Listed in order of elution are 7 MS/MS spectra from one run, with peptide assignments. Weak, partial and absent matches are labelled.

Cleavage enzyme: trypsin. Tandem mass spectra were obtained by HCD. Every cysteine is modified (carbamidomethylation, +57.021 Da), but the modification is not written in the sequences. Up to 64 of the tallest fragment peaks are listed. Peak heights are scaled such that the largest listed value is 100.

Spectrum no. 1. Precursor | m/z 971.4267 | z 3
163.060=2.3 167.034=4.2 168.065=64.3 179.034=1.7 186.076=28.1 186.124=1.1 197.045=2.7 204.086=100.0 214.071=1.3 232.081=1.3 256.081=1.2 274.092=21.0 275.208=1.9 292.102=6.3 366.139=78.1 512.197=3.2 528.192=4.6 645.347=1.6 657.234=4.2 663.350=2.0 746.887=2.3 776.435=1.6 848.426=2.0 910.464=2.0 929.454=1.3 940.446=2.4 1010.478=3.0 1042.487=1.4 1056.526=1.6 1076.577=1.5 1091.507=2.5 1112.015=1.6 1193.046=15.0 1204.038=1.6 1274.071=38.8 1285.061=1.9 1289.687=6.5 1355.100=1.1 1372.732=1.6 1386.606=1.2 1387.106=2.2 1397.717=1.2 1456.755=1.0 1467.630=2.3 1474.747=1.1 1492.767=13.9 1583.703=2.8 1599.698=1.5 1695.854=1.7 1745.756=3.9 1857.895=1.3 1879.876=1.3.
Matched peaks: {"275.208": "y2 +KK", "663.350": "y5 +CID", "776.435": "y6 +I", "1076.577": "y9 +TAQ", "645.347": "y5-18", "186.124": "a2", "168.065": "HexNAc-2H2O", "186.076": "HexNAc-H2O", "204.086": "HexNAc", "366.139": "HexHexNAc", "528.192": "Hex2HexNAc", "746.887": "Y1^2+", "848.426": "Y2^2+", "929.454": "Y3^2+", "1010.478": "Y4^2+", "1091.507": "Y5^2+", "1289.687": "Y0", "1492.767": "Y1", "1695.854": "Y2", "1857.895": "Y3"}
Putative peptide: NVTAQICIDKK plus an N-glycan near 1623 Da; its composition is open
Reliability: 0.90

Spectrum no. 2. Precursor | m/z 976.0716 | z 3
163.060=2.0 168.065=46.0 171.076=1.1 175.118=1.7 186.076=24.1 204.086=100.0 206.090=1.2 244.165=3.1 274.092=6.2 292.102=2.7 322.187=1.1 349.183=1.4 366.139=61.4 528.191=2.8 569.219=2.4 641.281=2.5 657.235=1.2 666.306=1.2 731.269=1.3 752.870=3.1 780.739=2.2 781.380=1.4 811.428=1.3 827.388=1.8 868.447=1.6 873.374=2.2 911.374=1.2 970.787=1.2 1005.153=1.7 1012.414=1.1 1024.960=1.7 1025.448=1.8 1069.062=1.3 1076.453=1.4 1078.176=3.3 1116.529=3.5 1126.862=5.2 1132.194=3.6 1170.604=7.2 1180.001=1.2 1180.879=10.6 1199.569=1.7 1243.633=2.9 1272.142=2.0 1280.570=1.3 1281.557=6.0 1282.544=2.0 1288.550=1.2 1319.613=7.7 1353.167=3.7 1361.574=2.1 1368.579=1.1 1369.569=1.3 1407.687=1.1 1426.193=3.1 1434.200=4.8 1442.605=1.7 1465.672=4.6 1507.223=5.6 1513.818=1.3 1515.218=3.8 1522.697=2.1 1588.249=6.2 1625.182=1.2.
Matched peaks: -
Putative peptide: no reliable match

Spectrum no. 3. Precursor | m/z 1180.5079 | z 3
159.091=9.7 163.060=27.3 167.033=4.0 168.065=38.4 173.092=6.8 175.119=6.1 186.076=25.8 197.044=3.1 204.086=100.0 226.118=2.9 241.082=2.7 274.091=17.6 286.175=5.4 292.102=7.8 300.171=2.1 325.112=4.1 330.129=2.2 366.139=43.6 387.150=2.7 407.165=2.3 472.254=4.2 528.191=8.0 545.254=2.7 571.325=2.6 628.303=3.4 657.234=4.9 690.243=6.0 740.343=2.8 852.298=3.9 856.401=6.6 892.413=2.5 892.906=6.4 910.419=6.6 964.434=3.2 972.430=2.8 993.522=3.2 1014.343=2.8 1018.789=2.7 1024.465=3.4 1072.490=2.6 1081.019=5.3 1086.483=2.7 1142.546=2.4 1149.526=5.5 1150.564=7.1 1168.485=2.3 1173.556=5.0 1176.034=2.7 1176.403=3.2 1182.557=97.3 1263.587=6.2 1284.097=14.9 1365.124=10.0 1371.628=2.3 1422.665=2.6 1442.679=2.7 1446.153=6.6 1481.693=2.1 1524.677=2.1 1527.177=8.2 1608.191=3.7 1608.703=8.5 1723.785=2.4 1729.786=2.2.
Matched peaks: {"175.119": "y1 +R", "173.092": "b2 +TA", "286.175": "b3 +L", "472.254": "b4 +W", "571.325": "b5 +V", "1149.526": "y10-17", "168.065": "HexNAc-2H2O", "186.076": "HexNAc-H2O", "204.086": "HexNAc", "366.139": "HexHexNAc", "528.191": "Hex2HexNAc", "856.401": "Y2^3+", "910.419": "Y3^3+", "964.434": "Y4^3+", "1081.019": "Y0^2+", "1182.557": "Y1^2+", "1284.097": "Y2^2+", "1365.124": "Y3^2+", "1446.153": "Y4^2+", "1527.177": "Y5^2+", "300.171": "int. LW", "159.091": "imm(W)"}
Putative peptide: TALWVATDHNM(ox)DNTSTVLR plus an N-glycan near 1378 Da; its composition is open
Reliability: 0.90

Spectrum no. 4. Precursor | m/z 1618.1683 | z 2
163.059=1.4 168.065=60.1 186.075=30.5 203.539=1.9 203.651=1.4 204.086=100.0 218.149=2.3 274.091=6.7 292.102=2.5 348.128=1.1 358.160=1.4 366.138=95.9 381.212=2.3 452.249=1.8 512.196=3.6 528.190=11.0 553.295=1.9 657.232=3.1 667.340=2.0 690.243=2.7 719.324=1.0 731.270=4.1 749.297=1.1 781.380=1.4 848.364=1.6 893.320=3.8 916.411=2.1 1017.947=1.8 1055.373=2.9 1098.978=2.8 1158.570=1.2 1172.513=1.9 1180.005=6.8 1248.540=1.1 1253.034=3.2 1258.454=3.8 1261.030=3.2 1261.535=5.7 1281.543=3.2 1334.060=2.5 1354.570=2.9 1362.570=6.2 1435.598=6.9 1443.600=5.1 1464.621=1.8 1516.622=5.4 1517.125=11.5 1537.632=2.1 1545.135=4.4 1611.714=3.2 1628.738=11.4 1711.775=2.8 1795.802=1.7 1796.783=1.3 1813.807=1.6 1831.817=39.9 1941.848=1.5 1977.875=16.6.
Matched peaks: {"218.149": "y2 +AK", "381.212": "y3 +Y", "452.249": "y4 +A", "553.295": "y5 +T", "667.340": "y6 +N", "781.380": "y7 +N", "1172.513": "y10 +DFE", "719.324": "b6", "848.364": "b7 +E", "1248.540": "b11", "1464.621": "b13-18", "168.065": "HexNAc-2H2O", "186.075": "HexNAc-H2O", "204.086": "HexNAc", "366.138": "HexHexNAc", "512.196": "HexHexNAcFuc", "528.190": "Hex2HexNAc", "916.411": "Y1^2+", "1017.947": "Y2^2+", "1098.978": "Y3^2+", "1180.005": "Y4^2+", "1261.030": "Y5^2+", "1628.738": "Y0", "1831.817": "Y1", "1977.875": "Y1+Fuc", "358.160": "int. DLE", "1261.535": "Y5^2+ isotope"}
Putative peptide: VDLEDFENNTAYAK with an N-glycan of about 1607 Da, composition not settled
Reliability: 0.90

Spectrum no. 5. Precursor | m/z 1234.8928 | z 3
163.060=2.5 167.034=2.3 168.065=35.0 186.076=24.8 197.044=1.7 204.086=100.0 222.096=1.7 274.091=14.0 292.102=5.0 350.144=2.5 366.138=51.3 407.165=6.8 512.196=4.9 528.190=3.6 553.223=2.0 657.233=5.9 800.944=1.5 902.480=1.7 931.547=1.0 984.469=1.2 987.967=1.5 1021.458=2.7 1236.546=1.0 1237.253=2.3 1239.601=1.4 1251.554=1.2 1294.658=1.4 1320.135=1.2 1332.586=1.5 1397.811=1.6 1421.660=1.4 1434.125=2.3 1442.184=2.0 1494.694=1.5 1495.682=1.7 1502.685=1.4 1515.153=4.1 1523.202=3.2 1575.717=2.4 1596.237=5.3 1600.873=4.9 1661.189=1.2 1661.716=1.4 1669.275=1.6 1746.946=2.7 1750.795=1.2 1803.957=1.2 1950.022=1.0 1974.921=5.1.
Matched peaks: -
Putative peptide: not identified

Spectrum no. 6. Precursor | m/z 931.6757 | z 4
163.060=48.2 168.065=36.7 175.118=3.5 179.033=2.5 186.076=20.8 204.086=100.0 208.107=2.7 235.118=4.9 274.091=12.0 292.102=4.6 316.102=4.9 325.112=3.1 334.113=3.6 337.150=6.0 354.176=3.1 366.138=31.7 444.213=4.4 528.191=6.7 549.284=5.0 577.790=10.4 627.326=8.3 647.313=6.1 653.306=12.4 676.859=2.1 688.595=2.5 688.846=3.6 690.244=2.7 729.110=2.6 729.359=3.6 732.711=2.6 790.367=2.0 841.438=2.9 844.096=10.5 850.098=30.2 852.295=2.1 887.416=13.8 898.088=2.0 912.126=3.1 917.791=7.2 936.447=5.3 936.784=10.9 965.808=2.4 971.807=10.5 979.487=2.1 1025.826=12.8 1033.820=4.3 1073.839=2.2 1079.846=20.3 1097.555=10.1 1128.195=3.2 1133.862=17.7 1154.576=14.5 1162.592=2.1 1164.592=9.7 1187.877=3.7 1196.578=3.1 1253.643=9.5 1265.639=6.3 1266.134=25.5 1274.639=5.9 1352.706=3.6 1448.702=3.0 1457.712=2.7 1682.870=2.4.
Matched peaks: {"175.118": "y1 +R", "653.306": "y5", "790.367": "y6 +H", "887.416": "y7 +P", "444.213": "y7^2+", "1097.555": "y9 +PL", "549.284": "y9^2+", "1154.576": "y10 +G", "577.790": "y10^2+", "1253.643": "y11 +V", "627.326": "y11^2+", "1352.706": "y12 +V", "676.859": "y12^2+", "841.438": "y15^2+ +SEL", "354.176": "b3 +QPQ", "208.107": "b2-18", "337.150": "b3-17", "647.313": "b6-17", "168.065": "HexNAc-2H2O", "186.076": "HexNAc-H2O", "204.086": "HexNAc", "366.138": "HexHexNAc", "528.191": "Hex2HexNAc", "688.595": "Y2^4+", "729.110": "Y3^4+", "850.098": "Y1^3+", "917.791": "Y2^3+", "971.807": "Y3^3+", "1025.826": "Y4^3+", "1079.846": "Y5^3+", "1274.639": "Y1^2+", "235.118": "int. PH", "688.846": "Y2^4+ isotope", "729.359": "Y3^4+ isotope"}
Putative peptide: QPQPNVSELVVGPLPHPSYMR with an N-glycan of about 1378 Da, composition not settled
Reliability: 0.90

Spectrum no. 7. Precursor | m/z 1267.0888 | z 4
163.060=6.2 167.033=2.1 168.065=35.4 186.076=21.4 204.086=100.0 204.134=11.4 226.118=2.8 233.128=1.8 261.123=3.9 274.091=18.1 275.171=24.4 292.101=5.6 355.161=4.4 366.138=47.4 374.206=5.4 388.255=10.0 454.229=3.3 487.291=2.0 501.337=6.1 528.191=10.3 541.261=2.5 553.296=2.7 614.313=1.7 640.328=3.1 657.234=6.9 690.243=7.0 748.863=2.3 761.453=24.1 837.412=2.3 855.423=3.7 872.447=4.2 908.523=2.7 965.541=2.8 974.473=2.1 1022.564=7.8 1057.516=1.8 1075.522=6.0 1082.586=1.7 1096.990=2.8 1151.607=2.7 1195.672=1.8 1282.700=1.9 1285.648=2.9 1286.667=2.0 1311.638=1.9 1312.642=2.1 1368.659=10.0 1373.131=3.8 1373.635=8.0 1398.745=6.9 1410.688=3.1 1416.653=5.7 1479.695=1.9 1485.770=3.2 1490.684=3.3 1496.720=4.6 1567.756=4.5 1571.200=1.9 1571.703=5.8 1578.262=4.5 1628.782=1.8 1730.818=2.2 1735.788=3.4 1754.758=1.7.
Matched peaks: -
Putative peptide: no confident match